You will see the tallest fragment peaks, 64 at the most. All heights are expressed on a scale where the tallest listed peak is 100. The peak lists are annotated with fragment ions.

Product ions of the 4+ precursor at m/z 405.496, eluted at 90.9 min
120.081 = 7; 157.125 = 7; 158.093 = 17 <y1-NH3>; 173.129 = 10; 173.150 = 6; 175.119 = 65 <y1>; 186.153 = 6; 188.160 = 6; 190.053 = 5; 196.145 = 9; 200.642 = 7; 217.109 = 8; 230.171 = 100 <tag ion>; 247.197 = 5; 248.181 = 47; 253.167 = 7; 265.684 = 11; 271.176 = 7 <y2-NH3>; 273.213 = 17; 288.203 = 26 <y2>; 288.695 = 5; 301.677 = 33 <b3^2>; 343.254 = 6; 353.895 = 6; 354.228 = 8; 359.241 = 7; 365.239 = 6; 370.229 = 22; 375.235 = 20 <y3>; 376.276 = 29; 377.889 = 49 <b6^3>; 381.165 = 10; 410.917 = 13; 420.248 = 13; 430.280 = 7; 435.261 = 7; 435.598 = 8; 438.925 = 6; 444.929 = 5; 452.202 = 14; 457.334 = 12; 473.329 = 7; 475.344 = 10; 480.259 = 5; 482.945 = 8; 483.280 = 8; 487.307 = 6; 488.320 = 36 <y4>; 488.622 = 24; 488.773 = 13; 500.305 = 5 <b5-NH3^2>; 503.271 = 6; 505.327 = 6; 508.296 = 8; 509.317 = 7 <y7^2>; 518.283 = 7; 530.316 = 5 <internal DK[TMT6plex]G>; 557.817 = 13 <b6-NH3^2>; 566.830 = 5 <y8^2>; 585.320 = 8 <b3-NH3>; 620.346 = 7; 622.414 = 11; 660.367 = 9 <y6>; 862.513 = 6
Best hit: [TMT6plex]-RTDK[TMT6plex]GDLSLR, near certain, 99%
Mods: a TMT 6/10/11-plex tag on the N-terminus and a TMT 6/10/11-plex tag on K4
Calculated monoisotopic mass: 1617.9568 Da
Bond coverage: 7 of 9
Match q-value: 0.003
Taxon: Homo sapiens

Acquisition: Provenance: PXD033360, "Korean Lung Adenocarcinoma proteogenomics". This sample is of Homo sapiens origin. Conditions of this sample: material: lung tissue; clinical group: never-smoker lung adenocarcinoma without EGFR or ALK alteration; extract: tryptic peptides, high-pH reversed-phase fraction, global proteome; fraction: 1. The digestion used trypsin. Recorded with HCD fragmentation (instrument: Q Exactive).